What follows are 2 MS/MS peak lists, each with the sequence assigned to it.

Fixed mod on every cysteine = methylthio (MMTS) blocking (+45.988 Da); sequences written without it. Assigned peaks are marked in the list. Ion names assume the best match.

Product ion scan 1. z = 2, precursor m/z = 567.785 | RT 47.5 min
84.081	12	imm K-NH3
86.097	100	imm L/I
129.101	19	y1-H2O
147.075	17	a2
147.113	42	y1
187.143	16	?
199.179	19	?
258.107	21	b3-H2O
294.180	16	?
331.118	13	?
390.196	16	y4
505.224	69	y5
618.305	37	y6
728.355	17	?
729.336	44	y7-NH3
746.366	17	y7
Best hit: SSTLQIN[Deamidated]GGEK
Match confidence: very strong, 99%
Could also be: none
Monoisotopic mass: 1133.5564 Da; Taxon: Saccharomyces cerevisiae; Precursor neutral mass: 1133.555 Da

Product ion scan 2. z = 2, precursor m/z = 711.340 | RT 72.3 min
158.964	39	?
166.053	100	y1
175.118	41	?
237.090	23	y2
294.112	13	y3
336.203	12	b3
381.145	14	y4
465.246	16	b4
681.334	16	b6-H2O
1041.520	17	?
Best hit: VVHEFSVTAASGAM[Oxidation]
Match confidence: strong, 90%
Could also be: none
Monoisotopic mass: 1420.6657 Da; Taxon: Saccharomyces cerevisiae; Precursor neutral mass: 1420.665 Da

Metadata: The sample derives from Saccharomyces cerevisiae. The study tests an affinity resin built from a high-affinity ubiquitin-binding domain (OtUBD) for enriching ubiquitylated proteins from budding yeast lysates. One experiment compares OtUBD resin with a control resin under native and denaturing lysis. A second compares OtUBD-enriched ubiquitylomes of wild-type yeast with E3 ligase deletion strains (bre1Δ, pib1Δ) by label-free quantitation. The sample: material: whole cell lysate, affinity pulldown eluate; medium: YPD; time: mid-exponential phase. Digested with trypsin. Mass spectrometer: Q Exactive.